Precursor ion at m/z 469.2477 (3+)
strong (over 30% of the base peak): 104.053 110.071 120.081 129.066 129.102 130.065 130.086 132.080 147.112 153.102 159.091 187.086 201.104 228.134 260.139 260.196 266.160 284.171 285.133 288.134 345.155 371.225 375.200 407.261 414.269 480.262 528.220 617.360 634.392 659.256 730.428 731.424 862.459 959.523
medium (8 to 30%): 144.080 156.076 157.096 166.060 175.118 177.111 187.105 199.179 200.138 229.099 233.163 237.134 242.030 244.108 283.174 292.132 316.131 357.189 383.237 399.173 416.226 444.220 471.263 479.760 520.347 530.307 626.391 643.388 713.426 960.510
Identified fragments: 104.053: imm(M) | 110.071: imm(H) | 120.081: imm(F) | 129.102: y1-H2O | 130.086: y1-NH3 | 147.112: y1 | 260.196: y2 | 285.133: b2 | 375.200: NLF internal | 399.173: b3 | 407.261: y3 | 520.347: y4 | 528.220: b4 | 617.360: y5-NH3 | 634.392: y5 | 659.256: b5
Candidates: {"FHNEMLNLFLK": 0.99}
Intensity explained: 36%
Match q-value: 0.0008
Measured neutral mass: 1404.721 Da
Probable second peptide in the scan: TWGVPMSLFVHK [z=3] - 284.171: y2 | 288.134: b2 | 345.155: b3 | 383.237: y3 | 444.220: b4 | 530.307: y4 | 643.388: y5

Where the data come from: Proteins were digested with trypsin. What were the spectra measured on? Q Exactive HF.